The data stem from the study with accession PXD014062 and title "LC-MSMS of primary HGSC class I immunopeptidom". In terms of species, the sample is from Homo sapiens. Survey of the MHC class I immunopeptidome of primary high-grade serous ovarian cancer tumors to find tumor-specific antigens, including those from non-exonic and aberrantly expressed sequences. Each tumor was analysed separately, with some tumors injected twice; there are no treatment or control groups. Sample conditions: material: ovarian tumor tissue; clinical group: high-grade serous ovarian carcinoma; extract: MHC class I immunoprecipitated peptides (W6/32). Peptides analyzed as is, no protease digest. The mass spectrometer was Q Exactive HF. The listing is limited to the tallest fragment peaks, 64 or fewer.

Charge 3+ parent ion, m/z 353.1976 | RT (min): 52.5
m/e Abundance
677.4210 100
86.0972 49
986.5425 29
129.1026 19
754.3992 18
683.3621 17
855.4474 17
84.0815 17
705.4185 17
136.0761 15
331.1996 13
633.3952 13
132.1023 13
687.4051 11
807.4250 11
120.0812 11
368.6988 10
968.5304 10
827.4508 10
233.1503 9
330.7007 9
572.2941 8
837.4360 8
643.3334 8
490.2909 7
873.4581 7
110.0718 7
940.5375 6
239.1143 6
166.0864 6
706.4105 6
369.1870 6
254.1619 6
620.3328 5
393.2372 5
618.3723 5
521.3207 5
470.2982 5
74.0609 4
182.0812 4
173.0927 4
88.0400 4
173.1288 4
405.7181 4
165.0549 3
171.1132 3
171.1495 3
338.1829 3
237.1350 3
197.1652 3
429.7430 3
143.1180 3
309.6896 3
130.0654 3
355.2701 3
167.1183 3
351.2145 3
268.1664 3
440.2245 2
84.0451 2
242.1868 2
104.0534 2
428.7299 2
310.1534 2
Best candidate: APRDWKATL (confidence 98%)
Mods: none
Elemental formula: C48H76N14O13
Calculated monoisotopic mass: 1056.5716 Da
Error: -0.6 ppm
Source protein: Zinc finger protein 544 (ZNF544, Q6NX49)
Position in protein: 79-87
Observed mass: 1056.571 Da
Residues whose order the peaks leave open: P2-D4, W5-K6
Peak annotations: 86.0972 = immonium L/I, 986.5425 = y_8, 754.3992 = b_6, 683.3621 = int PRDWK, 84.0815 = immonium K-NH3, 132.1023 = y_1, 807.4250 = b_7-H2O, 368.6988 = b_6-H2O++, 968.5304 = y_8-H2O, 233.1503 = y_2, 369.1870 = b_6-NH3++, 618.3723 = y_5, 74.0609 = immonium T, 88.0400 = immonium D, 309.6896 = y_5++, 440.2245 = b_4